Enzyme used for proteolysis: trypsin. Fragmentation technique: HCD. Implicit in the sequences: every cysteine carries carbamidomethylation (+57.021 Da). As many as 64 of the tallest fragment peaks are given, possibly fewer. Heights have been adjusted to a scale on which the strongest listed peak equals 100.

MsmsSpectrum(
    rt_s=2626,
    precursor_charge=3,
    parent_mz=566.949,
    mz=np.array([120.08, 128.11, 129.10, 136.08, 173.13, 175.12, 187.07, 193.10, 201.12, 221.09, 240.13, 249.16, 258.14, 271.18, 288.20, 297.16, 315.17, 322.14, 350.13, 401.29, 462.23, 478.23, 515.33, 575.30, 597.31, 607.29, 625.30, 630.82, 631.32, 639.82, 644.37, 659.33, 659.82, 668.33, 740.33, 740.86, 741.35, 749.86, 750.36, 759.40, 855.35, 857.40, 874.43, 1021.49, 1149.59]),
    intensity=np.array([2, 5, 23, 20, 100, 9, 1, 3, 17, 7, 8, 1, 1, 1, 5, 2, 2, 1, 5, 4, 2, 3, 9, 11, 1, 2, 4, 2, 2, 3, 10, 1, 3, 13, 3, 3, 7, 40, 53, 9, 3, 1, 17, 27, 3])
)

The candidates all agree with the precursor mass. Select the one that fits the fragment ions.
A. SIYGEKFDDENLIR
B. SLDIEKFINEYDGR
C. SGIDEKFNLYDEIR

Which one? A, SIYGEKFDDENLIR. b and y ions matched to peaks: 14 for A, 3 for B and 3 for C.

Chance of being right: 0.99
Peak labels: {"immonium F": 120.08, "immonium Y": 136.08, "a(2)": 173.13, "y(1)": 175.12, "GE internal": 187.07, "YG-CO internal": 193.10, "b(2)": 201.12, "YG internal": 221.09, "EK-H2O internal": 240.13, "EK internal": 258.14, "y(2)-NH3": 271.18, "y(2)": 288.20, "GEK-H2O internal": 297.16, "GEK internal": 315.17, "YGE internal": 350.13, "y(3)": 401.29, "GEKF internal": 462.23, "YGEK internal": 478.23, "y(4)": 515.33, "y(9)++": 575.30, "y(10)-H2O++": 630.82, "y(10)-H2O++ 13C": 631.32, "y(10)++": 639.82, "y(5)": 644.37, "y(11)-H2O++": 659.33, "y(11)-NH3++": 659.82, "y(11)++": 668.33, "y(12)-H2O++": 740.86, "y(12)-NH3++": 741.35, "y(12)++": 749.86, "y(12)++ 13C": 750.36, "y(6)": 759.40, "y(7)-NH3": 857.40, "y(7)": 874.43, "y(8)": 1021.49, "y(9)": 1149.59}